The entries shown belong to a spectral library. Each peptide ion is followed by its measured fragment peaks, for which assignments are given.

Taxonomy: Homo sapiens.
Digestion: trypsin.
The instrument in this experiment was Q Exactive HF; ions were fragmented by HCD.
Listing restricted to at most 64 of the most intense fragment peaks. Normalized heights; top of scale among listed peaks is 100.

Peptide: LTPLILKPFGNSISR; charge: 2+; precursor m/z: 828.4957
m/z 120.08 intensité 33 Imm-F;
m/z 129.10 intensité 18;
m/z 130.09 intensité 4;
m/z 136.08 intensité 11;
m/z 143.12 intensité 3;
m/z 147.11 intensité 5;
m/z 169.13 intensité 4;
m/z 173.13 intensité 3 internal SI-CO;
m/z 175.12 intensité 10 y1;
m/z 183.15 intensité 11 internal PL-CO;
m/z 187.14 intensité 6 a2;
m/z 197.13 intensité 3 b2-H2O;
m/z 199.18 intensité 3;
m/z 201.12 intensité 4 internal SI;
m/z 211.14 intensité 25 internal PL;
m/z 215.14 intensité 5 b2;
m/z 219.15 intensité 20;
m/z 242.19 intensité 4 internal LK;
m/z 247.14 intensité 4;
m/z 260.20 intensité 3;
m/z 294.18 intensité 6 b3-H2O;
m/z 312.16 intensité 4;
m/z 324.23 intensité 26 internal PLI;
m/z 326.17 intensité 3;
m/z 397.28 intensité 5 a4;
m/z 409.32 intensité 5;
m/z 425.28 intensité 12 b4;
m/z 437.31 intensité 13 internal PLIL;
m/z 446.27 intensité 9;
m/z 457.17 intensité 4;
m/z 503.28 intensité 3 y9++;
m/z 520.35 intensité 5 b5-H2O;
m/z 538.36 intensité 9 b5;
m/z 561.30 intensité 7;
m/z 565.41 intensité 6 internal PLILK;
m/z 570.26 intensité 3;
m/z 616.37 intensité 4 y11++;
m/z 651.44 intensité 3 b6;
m/z 660.37 intensité 10;
m/z 673.38 intensité 3;
m/z 721.43 intensité 33 y13++;
m/z 771.96 intensité 4 y14++;
m/z 819.50 intensité 5 parent-H2O++;
m/z 820.46 intensité 3;
m/z 823.43 intensité 12;
m/z 847.41 intensité 3;
m/z 860.42 intensité 3 y8-NH3;
m/z 877.45 intensité 100 y8;
m/z 942.39 intensité 6;
m/z 986.49 intensité 6;
m/z 987.52 intensité 4;
m/z 1005.55 intensité 27 y9;
m/z 1020.53 intensité 9;
m/z 1100.54 intensité 13;
m/z 1113.51 intensité 3;
m/z 1118.63 intensité 34 y10;
m/z 1138.57 intensité 4;
m/z 1183.60 intensité 3;
m/z 1188.53 intensité 6;
m/z 1231.72 intensité 11 y11;
m/z 1296.66 intensité 9;
m/z 1344.81 intensité 3 y12;
m/z 1441.85 intensité 8 y13;
m/z 1555.73 intensité 3
How sure: 99%

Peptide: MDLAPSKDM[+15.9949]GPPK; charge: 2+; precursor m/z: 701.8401
m/z 104.05 intensité 14 Imm-M;
m/z 110.07 intensité 26;
m/z 120.08 intensité 7;
m/z 129.10 intensité 39 y1-H2O;
m/z 136.08 intensité 7;
m/z 147.11 intensité 12 y1;
m/z 157.13 intensité 10 internal LA-CO;
m/z 158.09 intensité 7;
m/z 175.12 intensité 45;
m/z 185.13 intensité 13 internal LA;
m/z 195.09 intensité 19;
m/z 201.12 intensité 7;
m/z 228.13 intensité 10;
m/z 240.13 intensité 12;
m/z 244.17 intensité 10 y2;
m/z 247.07 intensité 50 b2;
m/z 258.14 intensité 8;
m/z 272.17 intensité 12;
m/z 274.19 intensité 10;
m/z 275.17 intensité 9;
m/z 276.17 intensité 6;
m/z 288.20 intensité 17;
m/z 300.16 intensité 12 internal DLA;
m/z 341.22 intensité 9 y3;
m/z 343.16 intensité 8;
m/z 357.22 intensité 6;
m/z 360.16 intensité 72 b3;
m/z 398.24 intensité 6 y4;
m/z 403.20 intensité 6 a4;
m/z 431.20 intensité 12 b4;
m/z 454.75 intensité 15 y9-CH4SO++;
m/z 481.28 intensité 7 y5-CH4SO;
m/z 486.75 intensité 54 y9++;
m/z 490.27 intensité 8 y10-CH4SO++;
m/z 500.29 intensité 11;
m/z 522.26 intensité 18 y10++;
m/z 545.28 intensité 15 y5;
m/z 578.81 intensité 13 y11++;
m/z 604.33 intensité 8;
m/z 632.27 intensité 6 internal PSKDM[+15.9949]G;
m/z 636.32 intensité 7 y12++;
m/z 657.40 intensité 6;
m/z 660.31 intensité 6 y6;
m/z 669.84 intensité 26 parent-CH4SO++;
m/z 683.39 intensité 17;
m/z 684.38 intensité 23;
m/z 685.37 intensité 7;
m/z 692.36 intensité 11;
m/z 692.87 intensité 20;
m/z 732.36 intensité 11;
m/z 847.39 intensité 17;
m/z 875.43 intensité 12 y8;
m/z 881.48 intensité 9;
m/z 908.48 intensité 68 y9-CH4SO;
m/z 938.51 intensité 13;
m/z 954.48 intensité 8 y9-H2O;
m/z 959.52 intensité 8;
m/z 960.48 intensité 15;
m/z 972.48 intensité 100 y9;
m/z 979.52 intensité 10 y10-CH4SO;
m/z 1039.56 intensité 6;
m/z 1043.52 intensité 13 y10;
m/z 1207.65 intensité 15;
m/z 1264.68 intensité 7
How sure: 99%